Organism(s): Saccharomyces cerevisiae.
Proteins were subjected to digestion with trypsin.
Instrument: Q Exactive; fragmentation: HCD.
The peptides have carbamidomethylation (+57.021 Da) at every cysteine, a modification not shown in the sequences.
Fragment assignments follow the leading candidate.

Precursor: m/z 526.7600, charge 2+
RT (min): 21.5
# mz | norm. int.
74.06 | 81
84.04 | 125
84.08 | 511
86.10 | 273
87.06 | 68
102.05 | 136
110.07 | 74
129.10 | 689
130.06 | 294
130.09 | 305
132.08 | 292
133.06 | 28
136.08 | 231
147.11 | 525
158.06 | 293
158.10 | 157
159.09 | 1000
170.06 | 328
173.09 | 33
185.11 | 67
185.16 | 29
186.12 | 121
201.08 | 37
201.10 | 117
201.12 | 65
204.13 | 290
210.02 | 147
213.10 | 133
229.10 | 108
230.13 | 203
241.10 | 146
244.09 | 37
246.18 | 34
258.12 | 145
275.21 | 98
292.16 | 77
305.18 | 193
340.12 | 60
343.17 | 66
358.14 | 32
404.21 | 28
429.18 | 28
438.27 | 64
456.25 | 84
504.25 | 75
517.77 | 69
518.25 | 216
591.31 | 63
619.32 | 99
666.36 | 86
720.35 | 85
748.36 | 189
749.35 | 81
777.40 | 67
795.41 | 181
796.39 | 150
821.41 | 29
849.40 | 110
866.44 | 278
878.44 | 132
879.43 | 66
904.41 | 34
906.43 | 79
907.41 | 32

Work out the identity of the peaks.
84.04 imm. E-H2O, 84.08 imm. K-NH3, 87.06 imm. N, 102.05 imm. E, 129.10 y1-H2O, 130.09 y1-NH3, 136.08 imm. Y, 147.11 y1, 159.09 imm. W, 230.13 a2, 258.12 b2, 275.21 y2, 340.12 internal ENN-H2O, 358.14 internal ENN, 438.27 y3, 517.77 precursor-H2O++, 518.25 precursor-NH3++, 666.36 y5, 777.40 y6-H2O, 795.41 y6, 849.40 y7-NH3, 866.44 y7

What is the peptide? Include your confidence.
WAENNYKK (confidence 99%)